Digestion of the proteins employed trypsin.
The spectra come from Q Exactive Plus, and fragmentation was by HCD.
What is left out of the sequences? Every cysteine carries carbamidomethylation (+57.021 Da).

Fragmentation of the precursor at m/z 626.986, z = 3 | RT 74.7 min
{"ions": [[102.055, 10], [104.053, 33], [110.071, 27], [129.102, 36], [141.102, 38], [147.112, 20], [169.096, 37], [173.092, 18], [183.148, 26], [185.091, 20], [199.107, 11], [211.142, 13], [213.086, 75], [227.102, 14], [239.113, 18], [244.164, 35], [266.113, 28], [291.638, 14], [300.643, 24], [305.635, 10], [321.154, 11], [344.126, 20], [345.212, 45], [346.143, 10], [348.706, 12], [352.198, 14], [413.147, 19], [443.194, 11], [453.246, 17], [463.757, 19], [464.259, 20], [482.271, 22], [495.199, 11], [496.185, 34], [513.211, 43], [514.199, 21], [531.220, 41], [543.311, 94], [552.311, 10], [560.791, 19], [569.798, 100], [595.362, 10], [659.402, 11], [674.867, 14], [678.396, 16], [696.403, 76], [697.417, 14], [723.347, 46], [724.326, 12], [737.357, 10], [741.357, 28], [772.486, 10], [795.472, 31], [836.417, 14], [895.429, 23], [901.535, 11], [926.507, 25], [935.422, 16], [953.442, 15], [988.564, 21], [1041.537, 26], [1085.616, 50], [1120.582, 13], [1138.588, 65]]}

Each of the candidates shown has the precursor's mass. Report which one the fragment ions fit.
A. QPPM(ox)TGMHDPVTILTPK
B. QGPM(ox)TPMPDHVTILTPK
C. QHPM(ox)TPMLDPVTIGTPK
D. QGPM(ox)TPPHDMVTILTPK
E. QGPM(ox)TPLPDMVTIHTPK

Candidate E, QGPM(ox)TPLPDMVTIHTPK. Ion matches (b and y): 3 for A, 5 for B, 4 for C, 5 for D and 16 for E.

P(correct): 99%
Annotated peaks: 104.053 = imm(M), 110.071 = imm(H), 129.102 = y(1)-H2O, 147.112 = y(1), 183.148 = int PL-CO, 185.091 = int PD-CO, 199.107 = int TP, 211.142 = int PL, 213.086 = int PD, 239.113 = int HT, 244.164 = y(2), 266.113 = b(3)-NH3, 344.126 = int PDM, 345.212 = y(3), 346.143 = int PM(ox)T, 348.706 = y(6)²⁺, 352.198 = int TIH, 413.147 = b(4)-NH3, 443.194 = int PM(ox)TP, 453.246 = int TIHT, 463.757 = y(8)²⁺, 464.259 = y(4)-H2O, 482.271 = y(4), 513.211 = b(5)-H2O, 514.199 = b(5)-NH3, 531.220 = b(5), 560.791 = y(10)-H2O²⁺, 569.798 = y(10)²⁺, 674.867 = y(12)²⁺, 678.396 = y(6)-H2O, 696.403 = y(6), 723.347 = b(7)-H2O, 724.326 = b(7)-NH3, 741.357 = b(7), 795.472 = y(7), 926.507 = y(8), 935.422 = b(9)-H2O, 953.442 = b(9), 1041.537 = y(9), 1120.582 = y(10)-H2O, 1138.588 = y(10)